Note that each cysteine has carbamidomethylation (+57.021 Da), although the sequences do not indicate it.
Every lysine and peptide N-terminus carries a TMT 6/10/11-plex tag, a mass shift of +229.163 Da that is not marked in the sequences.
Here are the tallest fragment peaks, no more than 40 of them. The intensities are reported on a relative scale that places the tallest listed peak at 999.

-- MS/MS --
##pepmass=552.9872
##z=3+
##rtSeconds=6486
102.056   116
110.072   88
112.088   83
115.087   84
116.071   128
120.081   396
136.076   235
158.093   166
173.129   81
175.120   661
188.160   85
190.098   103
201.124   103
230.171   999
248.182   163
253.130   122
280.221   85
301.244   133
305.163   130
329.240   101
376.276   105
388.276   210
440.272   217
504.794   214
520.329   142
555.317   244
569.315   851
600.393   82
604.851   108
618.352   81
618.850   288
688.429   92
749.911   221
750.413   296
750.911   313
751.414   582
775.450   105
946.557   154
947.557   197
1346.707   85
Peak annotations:
- imm(E), 102.056
- imm(R-NH3), 112.088
- imm(F), 120.081
- imm(Y), 136.076
- y1-NH3, 158.093
- y1, 175.120
- intact tag, 230.171
- y2-NH3, 305.163
- b3++, 440.272
- b4++, 504.794
- y4, 520.329
- b5++, 569.315
- b6++, 618.850
Suggested sequence: KYEEEVVFR
Chance of being right: 0.98
Modifications: only the fixed ones
Calculated monoisotopic mass: 1655.9289 Da
Error: +6.6 ppm
Explained intensity: 52%
Bond coverage: 5 of 8
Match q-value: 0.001
Organism: Mus musculus
Order not fixed by the main ion series: K1-E3, V7-F8

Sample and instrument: Sample origin: Mus musculus. Recorded for this sample: material: pancreatic islets; extract: acyl-RAC palmitoylated protein enrichment. Protease for the digest: trypsin. Data acquired on Q Exactive HF.